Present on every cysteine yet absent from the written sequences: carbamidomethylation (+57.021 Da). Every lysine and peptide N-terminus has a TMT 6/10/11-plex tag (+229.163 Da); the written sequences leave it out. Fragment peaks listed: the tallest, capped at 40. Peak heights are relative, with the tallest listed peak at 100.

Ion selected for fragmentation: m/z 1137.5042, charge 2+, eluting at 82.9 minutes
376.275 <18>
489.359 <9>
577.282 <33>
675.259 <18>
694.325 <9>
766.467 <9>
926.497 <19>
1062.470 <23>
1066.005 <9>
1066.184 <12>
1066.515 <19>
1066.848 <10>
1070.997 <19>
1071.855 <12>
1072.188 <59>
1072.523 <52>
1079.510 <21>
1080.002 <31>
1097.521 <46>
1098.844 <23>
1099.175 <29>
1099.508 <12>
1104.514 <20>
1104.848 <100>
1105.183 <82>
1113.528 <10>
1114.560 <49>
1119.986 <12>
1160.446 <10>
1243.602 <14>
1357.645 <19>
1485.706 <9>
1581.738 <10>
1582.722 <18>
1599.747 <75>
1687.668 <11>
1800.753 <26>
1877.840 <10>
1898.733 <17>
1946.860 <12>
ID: S(+79.97)YDNQNEGMCNYIK (confident)
Calculated monoisotopic mass: 2272.9900 Da
Precursor error: +1.7 ppm
Intensity explained: 40%
Backbone bonds with an ion: 10 of 13
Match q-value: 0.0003
Taxon: Plasmodium falciparum
Order taken from the database: Y2-D3, G8-M9, N11-Y12
Fragment assignments:
  1599.75 y11
  1114.56 y7
  577.28 b3-H3PO4
  1800.75 b13-H3PO4
  1062.47 b7-H3PO4
  1357.65 y9
  926.50 y5
  675.26 b3
  376.28 y1
  1582.72 y11-NH3
  1898.73 b13
  1243.60 y8
  1687.67 b12-H3PO4
  1877.84 y13
  1160.45 b7
  1581.74 y11-H2O
  766.47 y4
  1485.71 y10
  489.36 y2

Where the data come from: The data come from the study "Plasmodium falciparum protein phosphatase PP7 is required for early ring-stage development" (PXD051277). organism=Plasmodium falciparum 3D7. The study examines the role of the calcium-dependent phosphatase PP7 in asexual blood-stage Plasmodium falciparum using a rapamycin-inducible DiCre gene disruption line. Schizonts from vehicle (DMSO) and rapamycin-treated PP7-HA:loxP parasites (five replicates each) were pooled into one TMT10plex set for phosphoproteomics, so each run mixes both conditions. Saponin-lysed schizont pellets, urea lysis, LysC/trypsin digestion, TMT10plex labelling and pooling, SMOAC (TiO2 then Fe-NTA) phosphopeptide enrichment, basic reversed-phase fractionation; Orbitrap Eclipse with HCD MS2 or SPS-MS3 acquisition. Digest: trypsin. MS instrument: Orbitrap Eclipse | fragmentation: CID.